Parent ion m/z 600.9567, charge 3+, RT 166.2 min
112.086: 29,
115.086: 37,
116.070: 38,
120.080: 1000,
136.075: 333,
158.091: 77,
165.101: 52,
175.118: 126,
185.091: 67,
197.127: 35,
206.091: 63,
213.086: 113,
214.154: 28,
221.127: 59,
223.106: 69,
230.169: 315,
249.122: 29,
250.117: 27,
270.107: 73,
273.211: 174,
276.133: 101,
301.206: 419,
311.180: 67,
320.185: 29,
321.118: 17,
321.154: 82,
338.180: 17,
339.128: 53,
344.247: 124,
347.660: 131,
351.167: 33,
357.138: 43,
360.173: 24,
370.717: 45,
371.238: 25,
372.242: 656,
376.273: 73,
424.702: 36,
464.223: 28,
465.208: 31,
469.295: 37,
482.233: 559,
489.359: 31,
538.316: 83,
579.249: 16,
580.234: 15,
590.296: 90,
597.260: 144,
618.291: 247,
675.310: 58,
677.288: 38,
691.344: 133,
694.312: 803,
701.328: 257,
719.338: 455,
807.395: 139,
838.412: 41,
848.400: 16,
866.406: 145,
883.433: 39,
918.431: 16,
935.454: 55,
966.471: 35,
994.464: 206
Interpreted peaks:
- 175.118: y1
- 338.180: y2
- 482.233: y4
- 597.260: y5
- 694.312: y6
- 347.660: y6(2+)
- 807.395: y7
- 935.454: y8
- 301.206: b1
- 372.242: b2
- 469.295: b3
- 618.291: b4
- 719.338: b5
- 866.406: b6
- 994.464: b7
- 158.091: y1-NH3
- 321.154: y2-NH3
- 464.223: y4-H2O
- 465.208: y4-NH3
- 579.249: y5-H2O
- 580.234: y5-NH3
- 677.288: y6-NH3
- 918.431: y8-NH3
- 701.328: b5-H2O
- 848.400: b6-H2O
- 273.211: a1
- 344.247: a2
- 590.296: a4
- 691.344: a5
- 838.412: a6
- 966.471: a7
- 185.091: internal PD-CO
- 213.086: internal PD
- 221.127: internal TF-CO
- 249.122: internal TF
- 270.107: internal PDG
- 276.133: internal FQ
- 357.138: internal PDGS
- 112.086: imm(R-NH3)
- 120.080: imm(F)
- 136.075: imm(Y)
- 230.169: intact tag
Match: (+229.16)-AAPC(+45.99)TFQIPDGSYR
P(correct): 0.99
Cleavages seen: 12 of 13
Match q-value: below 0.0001
Precursor neutral mass: 1799.848 Da

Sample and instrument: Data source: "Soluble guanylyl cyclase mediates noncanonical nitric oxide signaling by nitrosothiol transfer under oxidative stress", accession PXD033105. Species listed for the study: Mus musculus and Rattus norvegicus. Enzyme used for proteolysis: trypsin. The spectra were recorded on Q Exactive HF.